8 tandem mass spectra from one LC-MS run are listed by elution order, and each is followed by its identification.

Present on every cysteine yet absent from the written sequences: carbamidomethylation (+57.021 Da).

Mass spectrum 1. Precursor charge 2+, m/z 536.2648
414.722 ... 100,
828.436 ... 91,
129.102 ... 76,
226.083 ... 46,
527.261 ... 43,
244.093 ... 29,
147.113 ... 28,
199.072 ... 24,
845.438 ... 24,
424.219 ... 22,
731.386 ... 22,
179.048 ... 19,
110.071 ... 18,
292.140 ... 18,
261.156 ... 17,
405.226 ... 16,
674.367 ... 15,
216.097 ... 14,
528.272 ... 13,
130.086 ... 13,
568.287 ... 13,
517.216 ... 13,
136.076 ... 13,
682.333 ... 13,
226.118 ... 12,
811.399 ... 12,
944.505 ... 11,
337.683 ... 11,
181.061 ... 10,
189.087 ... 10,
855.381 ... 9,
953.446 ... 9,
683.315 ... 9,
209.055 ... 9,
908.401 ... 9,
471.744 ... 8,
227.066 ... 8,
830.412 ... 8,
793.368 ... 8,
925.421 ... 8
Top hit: ENPGHIYNK, probability 99%
Modifications: none
Peak annotations: 110.07: imm H; 129.10: y(1)-18; 130.09: y(1)-17; 136.08: imm Y; 147.11: y(1); 216.10: a(2); 226.08: b(2)-18; 227.07: b(2)-17; 244.09: b(2); 261.16: y(2); 292.14: int. PGH; 337.68: y(5)(2+); 405.23: int. PGHI; 414.72: y(7)(2+); 424.22: y(3); 471.74: y(8)(2+); 517.22: b(5)-18; 527.26: precursor-18(2+); 568.29: int. PGHIY; 674.37: y(5); 682.33: int. PGHIYN; 731.39: y(6); 793.37: b(7)-18; 828.44: y(7); 925.42: b(8)

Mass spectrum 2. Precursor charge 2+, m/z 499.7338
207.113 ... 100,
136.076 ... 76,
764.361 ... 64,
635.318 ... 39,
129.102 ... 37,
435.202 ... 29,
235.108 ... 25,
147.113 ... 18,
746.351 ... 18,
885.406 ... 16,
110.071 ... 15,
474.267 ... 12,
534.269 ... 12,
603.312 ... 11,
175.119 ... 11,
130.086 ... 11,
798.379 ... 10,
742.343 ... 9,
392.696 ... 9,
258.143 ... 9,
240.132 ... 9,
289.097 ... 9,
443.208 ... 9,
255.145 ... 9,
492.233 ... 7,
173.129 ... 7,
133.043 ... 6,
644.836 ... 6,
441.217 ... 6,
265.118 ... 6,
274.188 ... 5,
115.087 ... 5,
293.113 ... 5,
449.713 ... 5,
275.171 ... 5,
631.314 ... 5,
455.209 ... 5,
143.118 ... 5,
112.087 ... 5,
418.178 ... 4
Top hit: AYETVCQK, probability 99%
Modifications: only the fixed ones
Peak annotations: 129.10: y(1)-18; 130.09: y(1)-17; 133.04: imm C(cam); 136.08: imm Y; 147.11: y(1); 207.11: a(2); 235.11: b(2); 258.14: y(2)-17; 265.12: int. YE-28; 275.17: y(2); 289.10: int. CQ; 293.11: int. YE; 418.18: y(3)-17; 435.20: y(3); 455.21: y(7)-18(2+); 534.27: y(4); 635.32: y(5); 746.35: y(6)-18; 764.36: y(6)

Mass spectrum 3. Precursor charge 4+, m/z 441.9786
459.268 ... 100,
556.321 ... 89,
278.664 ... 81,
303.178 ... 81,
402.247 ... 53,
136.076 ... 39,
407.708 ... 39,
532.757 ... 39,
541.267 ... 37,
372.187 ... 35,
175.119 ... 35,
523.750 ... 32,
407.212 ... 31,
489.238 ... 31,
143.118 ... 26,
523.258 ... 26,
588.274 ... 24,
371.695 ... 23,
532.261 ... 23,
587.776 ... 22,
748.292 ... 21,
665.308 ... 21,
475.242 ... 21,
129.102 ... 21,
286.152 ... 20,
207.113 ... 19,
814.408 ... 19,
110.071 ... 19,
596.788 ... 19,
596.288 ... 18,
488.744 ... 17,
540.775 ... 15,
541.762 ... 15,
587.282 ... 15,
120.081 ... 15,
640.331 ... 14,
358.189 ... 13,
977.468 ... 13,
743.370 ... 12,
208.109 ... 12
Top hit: QPHLFHAYSQPGVQR, probability 90%
Modifications: none
Peak annotations: 110.07: imm H; 120.08: imm F; 136.08: imm Y; 175.12: y(1); 208.11: b(2)-18; 278.66: y(5)(2+); 286.15: y(2)-17; 303.18: y(2); 371.70: b(6)-18(2+); 372.19: b(6)-17(2+); 402.25: y(3); 407.21: b(7)-18(2+); 407.71: b(7)-17(2+); 459.27: y(4); 488.74: b(8)-18(2+); 489.24: b(8)-17(2+); 532.26: b(9)-18(2+); 532.76: b(9)-17(2+); 541.27: b(9)(2+); 556.32: y(5); 596.29: b(10)-18(2+); 596.79: b(10)-18(2+) 13C; 743.37: b(6)-17; 814.41: b(7)-17; 977.47: b(8)-17

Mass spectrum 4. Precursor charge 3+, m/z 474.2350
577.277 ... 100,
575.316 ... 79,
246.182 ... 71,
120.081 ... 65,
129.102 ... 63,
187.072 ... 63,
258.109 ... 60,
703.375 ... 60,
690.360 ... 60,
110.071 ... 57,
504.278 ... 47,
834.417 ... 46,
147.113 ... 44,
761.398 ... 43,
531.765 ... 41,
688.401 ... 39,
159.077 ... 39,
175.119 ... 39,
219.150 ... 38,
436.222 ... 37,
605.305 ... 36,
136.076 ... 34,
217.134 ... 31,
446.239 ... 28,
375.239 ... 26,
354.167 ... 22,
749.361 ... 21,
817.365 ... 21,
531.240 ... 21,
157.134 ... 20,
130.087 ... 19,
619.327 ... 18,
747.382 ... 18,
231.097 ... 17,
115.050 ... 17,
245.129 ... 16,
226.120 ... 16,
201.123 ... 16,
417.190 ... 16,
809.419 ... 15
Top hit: GGPFTEDKVEDVK, probability 90%
Modifications: none
Peak annotations: 115.05: b(2); 120.08: imm F; 129.10: y(1)-18; 130.09: y(1)-17; 147.11: y(1); 246.18: y(2); 436.22: y(11)(3+); 531.77: y(9)(2+); 605.31: y(10)(2+)

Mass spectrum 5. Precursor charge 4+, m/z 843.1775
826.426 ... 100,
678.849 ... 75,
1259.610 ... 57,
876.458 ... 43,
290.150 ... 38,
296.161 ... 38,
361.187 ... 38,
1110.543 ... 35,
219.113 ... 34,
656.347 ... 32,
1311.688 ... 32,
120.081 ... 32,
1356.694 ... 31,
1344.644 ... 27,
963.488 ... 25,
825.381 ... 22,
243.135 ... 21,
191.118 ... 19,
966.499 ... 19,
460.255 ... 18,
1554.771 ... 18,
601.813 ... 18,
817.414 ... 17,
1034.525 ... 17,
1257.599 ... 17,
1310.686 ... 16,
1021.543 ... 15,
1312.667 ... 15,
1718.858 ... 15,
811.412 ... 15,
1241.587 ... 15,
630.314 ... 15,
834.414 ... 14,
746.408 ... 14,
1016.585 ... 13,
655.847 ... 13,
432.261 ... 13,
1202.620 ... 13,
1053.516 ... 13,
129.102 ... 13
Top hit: AFAAVPTVHPPENSATQPPTPGPAASPEQLSFR, probability 90%
Modifications: none
Peak annotations: 120.08: imm F; 191.12: a(2); 219.11: b(2); 290.15: b(3); 296.16: int. PPT; 361.19: b(4); 432.26: a(5); 460.26: b(5); 601.81: y(11)(2+); 678.85: y(13)(2+); 817.41: y(16)-18(2+); 826.43: y(16)(2+); 876.46: y(7); 963.49: y(8); 1034.53: y(9); 1202.62: y(11); 1356.69: y(13); 1718.86: b(17)

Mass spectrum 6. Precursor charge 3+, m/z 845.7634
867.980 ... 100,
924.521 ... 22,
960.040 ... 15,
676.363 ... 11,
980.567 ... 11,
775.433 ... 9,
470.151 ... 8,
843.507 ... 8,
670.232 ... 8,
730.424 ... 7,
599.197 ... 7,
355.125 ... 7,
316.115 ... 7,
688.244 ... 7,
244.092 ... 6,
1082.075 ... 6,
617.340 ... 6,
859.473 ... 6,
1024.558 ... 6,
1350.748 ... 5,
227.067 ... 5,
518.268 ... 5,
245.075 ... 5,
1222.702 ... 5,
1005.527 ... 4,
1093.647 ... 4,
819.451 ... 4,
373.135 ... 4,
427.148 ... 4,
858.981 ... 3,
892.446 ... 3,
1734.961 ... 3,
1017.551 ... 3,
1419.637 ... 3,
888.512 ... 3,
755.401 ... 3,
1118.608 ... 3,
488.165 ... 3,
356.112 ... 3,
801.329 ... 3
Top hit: EDQDEALPSSIQELHLLVQNTR, probability 99%
Modifications: none
Peak annotations: 227.07: b(2)-18; 244.09: int. DQ; 245.08: b(2); 316.12: int. DEA; 355.13: b(3)-18; 356.11: b(3)-17; 373.14: b(3); 470.15: b(4)-18; 488.17: b(4); 518.27: y(4); 599.20: b(5)-18; 617.34: y(5); 670.23: b(6)-18; 688.24: b(6); 730.42: y(6); 801.33: b(7); 819.45: y(14)(2+); 843.51: y(7); 858.98: y(15)-18(2+); 859.47: y(15)-17(2+); 867.98: y(15)(2+); 924.52: y(16)(2+); 960.04: y(17)(2+); 980.57: y(8); 1024.56: y(18)(2+); 1082.08: y(19)(2+); 1093.65: y(9); 1222.70: y(10); 1350.75: y(11); 1734.96: y(15)

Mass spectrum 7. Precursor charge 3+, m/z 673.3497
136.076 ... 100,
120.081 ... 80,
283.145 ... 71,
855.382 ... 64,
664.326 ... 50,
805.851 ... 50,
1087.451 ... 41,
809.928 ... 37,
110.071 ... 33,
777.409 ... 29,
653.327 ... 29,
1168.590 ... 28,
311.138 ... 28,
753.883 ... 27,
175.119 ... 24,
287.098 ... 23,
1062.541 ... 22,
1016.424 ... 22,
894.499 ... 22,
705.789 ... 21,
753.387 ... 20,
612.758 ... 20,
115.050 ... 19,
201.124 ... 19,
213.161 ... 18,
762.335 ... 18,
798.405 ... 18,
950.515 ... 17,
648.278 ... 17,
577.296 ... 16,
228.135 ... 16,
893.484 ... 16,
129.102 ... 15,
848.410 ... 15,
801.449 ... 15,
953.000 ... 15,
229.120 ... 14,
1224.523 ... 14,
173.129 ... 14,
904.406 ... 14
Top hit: GGGDLLSIHSMAELEFITK, probability 90%
Modifications: none
Peak annotations: 110.07: imm H; 115.05: b(2); 120.08: imm F; 129.10: y(1)-18; 287.10: b(4); 653.33: y(11)(2+); 753.39: y(13)(2+); 753.88: y(13)(2+) 13C; 809.93: y(14)(2+); 950.52: y(8); 1168.59: y(10)

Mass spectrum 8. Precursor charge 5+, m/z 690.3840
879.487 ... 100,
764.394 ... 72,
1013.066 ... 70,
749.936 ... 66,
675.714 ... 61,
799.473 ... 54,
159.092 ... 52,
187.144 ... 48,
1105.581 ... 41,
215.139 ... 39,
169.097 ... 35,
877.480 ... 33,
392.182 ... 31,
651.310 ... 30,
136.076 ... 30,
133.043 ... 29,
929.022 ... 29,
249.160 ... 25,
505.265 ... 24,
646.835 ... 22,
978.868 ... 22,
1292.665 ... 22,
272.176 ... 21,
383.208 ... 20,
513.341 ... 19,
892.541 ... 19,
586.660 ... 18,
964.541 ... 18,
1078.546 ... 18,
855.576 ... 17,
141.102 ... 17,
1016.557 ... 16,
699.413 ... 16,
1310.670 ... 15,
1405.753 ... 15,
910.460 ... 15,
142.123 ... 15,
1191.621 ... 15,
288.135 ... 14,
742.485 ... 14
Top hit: ITWLAESTHALSIPAVCVTYEHLITKPVLGK, probability 90%
Modifications: only the fixed ones
Peak annotations: 133.04: imm C(cam); 136.08: imm Y; 141.10: int. PA-28; 159.09: imm W; 169.10: int. PA; 187.14: a(2); 215.14: b(2); 288.14: int. TW; 383.21: b(3)-18; 513.34: y(5); 586.66: y(15)(3+); 646.84: b(12)-18(2+); 675.71: y(18)(3+); 699.41: y(12)(2+); 742.49: y(7); 749.94: y(13)(2+); 799.47: y(14)(2+); 855.58: y(8); 879.49: y(15)(2+); 929.02: y(16)(2+); 964.54: y(17)(2+); 978.87: y(27)(3+); 1013.07: y(18)(2+); 1016.56: y(28)(3+); 1292.67: b(12)-18; 1310.67: b(12); 1405.75: b(13)-18

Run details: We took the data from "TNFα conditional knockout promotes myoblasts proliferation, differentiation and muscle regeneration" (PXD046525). The sample material stems from Mus musculus. Recorded for this sample: material: primary myoblasts; genotype: floxed control (Tnf flox); time: 2 days differentiation; extract: cytoplasmic protein fraction. Enzymatic digestion was performed using trypsin. The mass spectrometer used was Orbitrap Exploris 480, with HCD as the fragmentation method.